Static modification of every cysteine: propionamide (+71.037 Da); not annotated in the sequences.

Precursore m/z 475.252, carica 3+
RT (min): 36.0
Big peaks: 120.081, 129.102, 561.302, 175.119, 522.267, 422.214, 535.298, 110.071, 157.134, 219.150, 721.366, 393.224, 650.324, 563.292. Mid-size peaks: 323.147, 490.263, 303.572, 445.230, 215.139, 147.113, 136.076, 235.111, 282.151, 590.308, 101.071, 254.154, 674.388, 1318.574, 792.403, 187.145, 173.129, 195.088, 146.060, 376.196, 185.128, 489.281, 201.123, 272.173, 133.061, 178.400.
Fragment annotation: y1 = 175.119; y3 = 393.224; y4 = 522.267; y5 = 650.324; y6 = 721.366; y7 = 792.403; y8 2+ = 445.230; b2 = 195.088; b3 = 323.147; b4 = 422.214; b5 = 535.298; y3-NH3 = 376.196; imm(Q) = 101.071; imm(H) = 110.071; imm(F) = 120.081
Match: GHQVIPAAQEAFR [99%]
PTMs: none | Chemical formula: C63H98N20O18 | Calculated mass: 1422.7368 Da | Intensity explained: 47%

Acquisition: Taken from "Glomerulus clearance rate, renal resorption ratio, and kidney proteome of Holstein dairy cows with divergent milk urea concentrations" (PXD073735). The origin of the sample is Bos taurus. Sample conditions: strain: German Holstein; material: kidney cortex and medulla; medium: total mixed ration, 15% crude protein. The protease here was trypsin. The instrument was Q Exactive HF.